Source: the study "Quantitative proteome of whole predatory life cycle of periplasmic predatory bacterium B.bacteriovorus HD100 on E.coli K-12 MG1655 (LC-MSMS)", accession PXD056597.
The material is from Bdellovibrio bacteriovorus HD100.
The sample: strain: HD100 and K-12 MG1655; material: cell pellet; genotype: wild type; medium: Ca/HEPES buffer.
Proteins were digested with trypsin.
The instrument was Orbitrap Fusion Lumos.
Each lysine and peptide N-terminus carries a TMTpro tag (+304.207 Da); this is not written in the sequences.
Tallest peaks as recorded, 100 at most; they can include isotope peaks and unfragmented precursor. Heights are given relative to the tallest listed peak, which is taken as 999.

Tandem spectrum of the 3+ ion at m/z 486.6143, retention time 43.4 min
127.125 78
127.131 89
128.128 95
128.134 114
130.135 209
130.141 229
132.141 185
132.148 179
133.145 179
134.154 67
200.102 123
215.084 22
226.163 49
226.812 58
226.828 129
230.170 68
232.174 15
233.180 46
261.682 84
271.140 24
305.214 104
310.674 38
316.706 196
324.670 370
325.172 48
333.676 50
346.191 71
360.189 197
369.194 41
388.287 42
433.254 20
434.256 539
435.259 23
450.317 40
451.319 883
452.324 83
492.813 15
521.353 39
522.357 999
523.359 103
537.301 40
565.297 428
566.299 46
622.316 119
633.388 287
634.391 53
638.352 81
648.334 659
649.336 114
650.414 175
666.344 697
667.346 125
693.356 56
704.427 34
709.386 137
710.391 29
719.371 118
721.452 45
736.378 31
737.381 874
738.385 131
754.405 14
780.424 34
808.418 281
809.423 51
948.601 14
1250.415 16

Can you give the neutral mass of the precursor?
It is 1456.821 Da, since (m/z − 1.00728) × 3 gives that value.

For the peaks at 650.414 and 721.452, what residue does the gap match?
gap=71.038; residue=alanine (A); residue mass=71.037

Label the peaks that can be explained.
y1 +K 451.319 | y1++ 226.163 | y2 +A 522.357 | y2++ 261.682 | y3 +Q 650.414 | y4 +A 721.452 | b1 +E 434.256 | b2 +M 565.297 | b3 +T 666.344 | b4 +A 737.381 | b5 +A 808.418 | y3-NH3 633.388 | y4-NH3 704.427 | b3-H2O 648.334 | b4-H2O 719.371 | a2 537.301 | a3 638.352 | a4 709.386 | a5 780.424 | int. AQ 200.102 | int. AAQ 271.140 | whole tag 305.214 | reporter ion 127.125 | reporter ion 127.131 | reporter ion 128.128 | reporter ion 128.134 | reporter ion 130.135 | reporter ion 130.141 | reporter ion 132.141 | reporter ion 132.148 | reporter ion 133.145 | reporter ion 134.154 | b1 M+1 435.259 | y1 M+1 452.324 | y2 M+1 523.359 | b2 M+1 566.299 | y3-NH3 M+1 634.391 | b3-H2O M+1 649.336 | b3 M+1 667.346 | a4 M+1 710.391 | b4 M+1 738.385 | b5 M+1 809.423

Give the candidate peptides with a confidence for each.
EMTAAQAK
Est. probability: 0.99

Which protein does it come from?
Large ribosomal subunit protein uL13 (rplM, Q6MQH5), residues 86 to 93.

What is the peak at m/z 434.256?
m/z 434.256: b1, the first residue (E), charge 1+.

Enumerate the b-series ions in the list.
b1, b2, b3, b4 and b5.